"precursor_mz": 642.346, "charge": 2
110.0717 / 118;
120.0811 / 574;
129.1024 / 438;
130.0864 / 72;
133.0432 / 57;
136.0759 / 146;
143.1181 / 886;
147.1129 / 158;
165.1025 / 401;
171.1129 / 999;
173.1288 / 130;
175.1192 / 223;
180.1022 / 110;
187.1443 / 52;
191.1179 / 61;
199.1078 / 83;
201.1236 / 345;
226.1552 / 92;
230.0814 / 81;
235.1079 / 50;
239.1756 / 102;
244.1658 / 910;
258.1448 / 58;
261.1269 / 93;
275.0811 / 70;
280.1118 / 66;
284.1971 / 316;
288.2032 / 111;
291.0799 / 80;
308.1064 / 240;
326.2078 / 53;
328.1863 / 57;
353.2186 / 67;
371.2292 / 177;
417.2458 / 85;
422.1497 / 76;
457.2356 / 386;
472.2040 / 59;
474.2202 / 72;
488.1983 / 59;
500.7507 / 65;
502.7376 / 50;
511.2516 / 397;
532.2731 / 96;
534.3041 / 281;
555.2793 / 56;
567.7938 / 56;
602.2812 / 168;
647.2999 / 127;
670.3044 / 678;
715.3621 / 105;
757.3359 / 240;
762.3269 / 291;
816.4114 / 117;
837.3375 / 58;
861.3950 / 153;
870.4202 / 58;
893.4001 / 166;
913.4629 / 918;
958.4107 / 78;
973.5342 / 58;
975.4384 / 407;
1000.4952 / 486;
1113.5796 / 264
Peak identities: y1 +K = 147.1129, y2 +P = 244.1658, y4 +DD = 474.2202, y5 +Q = 602.2812, y6 +I = 715.3621, y7 +T = 816.4114, y8 +P = 913.4629, y8^2+ = 457.2356, y9 +S = 1000.4952, y9^2+ = 500.7507, y10 +L = 1113.5796, b2 +AV = 171.1129, b3 +L = 284.1971, b4 +S = 371.2292, y1-H2O = 129.1024, y1-NH3 = 130.0864, y2-H2O = 226.1552, b4-H2O = 353.2186, a2 = 143.1181, int LS-CO = 173.1288, int PT = 199.1078, int LS = 201.1236, int IQDD = 472.2040, int PTIQD = 555.2793, int PTIQDD = 670.3044
Proposed sequence: AVLSPTIQDDPK
Match confidence: firm, 99%
Modifications: none
Explained intensity: 59%
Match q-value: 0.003

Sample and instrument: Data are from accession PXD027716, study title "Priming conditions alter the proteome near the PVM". The sample was prepared from Mus musculus. Conditions of this sample: strain: T. gondii ME49 expressing GFP and luciferase; material: bone marrow-derived dendritic cells; treatment: Toxoplasma gondii infection; time: 2 h post-infection. Digestion was done with trypsin. The peptide ions were fragmented by HCD; the mass spectrometer was Q Exactive HF.